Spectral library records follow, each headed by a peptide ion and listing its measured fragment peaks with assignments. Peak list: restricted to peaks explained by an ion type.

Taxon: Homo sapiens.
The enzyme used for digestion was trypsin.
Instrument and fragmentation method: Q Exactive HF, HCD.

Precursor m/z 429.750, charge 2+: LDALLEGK
(84.0812,15) "imm(K-NH3)"
(86.0967,100) "imm(L/I)"
(129.1020,11) "y_1-H2O"
(130.0862,2) "y_1-NH3"
(147.1122,3) "y_1"
(201.1231,14) "a_2"
(204.1336,14) "y_2"
(229.1175,19) "b_2"
(298.2137,2) "internal ALL"
(300.1544,14) "b_3"
(315.1675,5) "y_3-H2O"
(333.1768,6) "y_3"
(413.2398,3) "b_4"
(446.2626,11) "y_4"
(559.3431,5) "y_5"
(630.3806,17) "y_6"
(745.4055,16) "y_7"
ID confidence: confident

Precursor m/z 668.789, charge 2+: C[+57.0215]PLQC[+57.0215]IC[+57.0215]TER
(101.0711,30) "imm(Q)"
(102.0551,24) "imm(E)"
(133.0428,100) "a_1"
(158.0913,16) "y_1-NH3"
(175.1187,79) "y_1"
(258.0898,14) "b_2"
(371.1742,62) "b_3"
(588.7780,25) "y_9^2+"
(678.3192,24) "y_5"
(838.3535,70) "y_6"
(949.3807,19) "y_7-NH3"
(966.4147,59) "y_7"
(1079.4960,39) "y_8"
ID confidence: confident

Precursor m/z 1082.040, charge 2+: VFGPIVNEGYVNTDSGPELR
(175.1180,39) "y_1"
(268.1635,21) "internal GPI"
(400.1842,15) "internal VNEG"
(415.2335,15) "internal FGPI"
(486.3069,23) "a_5"
(514.2991,37) "b_5"
(658.3522,59) "y_6"
(874.4236,15) "y_8"
(930.4669,16) "y_17^2+"
(988.4714,45) "y_9"
(1087.5356,54) "y_10"
(1250.6055,21) "y_11"
(1307.6257,70) "y_12"
(1436.6571,29) "y_13"
(1550.7135,100) "y_14"
(1649.7719,45) "b_16"
ID confidence: confident